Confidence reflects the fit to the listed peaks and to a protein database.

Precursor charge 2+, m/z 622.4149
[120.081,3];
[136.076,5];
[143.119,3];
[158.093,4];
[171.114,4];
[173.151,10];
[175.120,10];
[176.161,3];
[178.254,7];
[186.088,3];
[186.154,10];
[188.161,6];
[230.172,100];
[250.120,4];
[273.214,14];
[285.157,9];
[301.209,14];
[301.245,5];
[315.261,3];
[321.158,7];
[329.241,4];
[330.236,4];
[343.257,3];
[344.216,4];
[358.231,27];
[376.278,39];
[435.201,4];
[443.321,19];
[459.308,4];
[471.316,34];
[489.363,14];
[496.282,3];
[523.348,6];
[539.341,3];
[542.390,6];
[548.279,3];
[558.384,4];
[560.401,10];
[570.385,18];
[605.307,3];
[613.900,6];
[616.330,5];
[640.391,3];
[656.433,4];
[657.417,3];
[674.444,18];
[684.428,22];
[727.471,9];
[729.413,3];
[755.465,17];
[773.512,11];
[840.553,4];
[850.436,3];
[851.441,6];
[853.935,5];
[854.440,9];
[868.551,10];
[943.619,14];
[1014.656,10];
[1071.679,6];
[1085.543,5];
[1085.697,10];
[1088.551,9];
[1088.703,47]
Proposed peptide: [+229.1629]-AGLVNALK[+229.1629] (99%)
Theoretical neutral mass: 1242.8066 Da
Precursor mass error: +7.0 ppm
Matched intensity: 65%
Protein: Malate dehydrogenase (Oxaloacetate-decarboxylating) (NADP(+)) (Dhaf_3085, B8G047)
Location: 175-182
Species: Desulfitobacterium hafniense
Cleavage: one end was not made by the enzyme
Peak identities: {"internal-GL-CO": 143.119, "internal-NA-CO": 158.093, "internal-GL": 171.114, "internal-NA": 186.088, "cleaved tag": 230.172, "a1": 273.214, "internal-VNA": 285.157, "b1": 301.209, "a2": 330.236, "b2": 358.231, "y1": 376.278, "a3": 443.321, "b3": 471.316, "y2": 489.363, "y3-H2O": 542.390, "y3": 560.401, "b4": 570.385, "p-NH3++": 613.900, "y4-H2O": 656.433, "y4-NH3": 657.417, "y4": 674.444, "b5": 684.428, "a6": 727.471, "b6": 755.465, "y5": 773.512, "a7": 840.553, "b7": 868.551, "y7": 943.619}

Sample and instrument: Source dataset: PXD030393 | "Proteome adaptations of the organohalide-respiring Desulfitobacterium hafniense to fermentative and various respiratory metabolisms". The sample analysed here came from Desulfitobacterium hafniense DCB-2. Recorded for this sample: strain: DCB-2; material: cells; extract: OFF-Gel peptide fraction; fraction: 12. The protease here was trypsin. Which instrument and fragmentation? Orbitrap Fusion Lumos and HCD.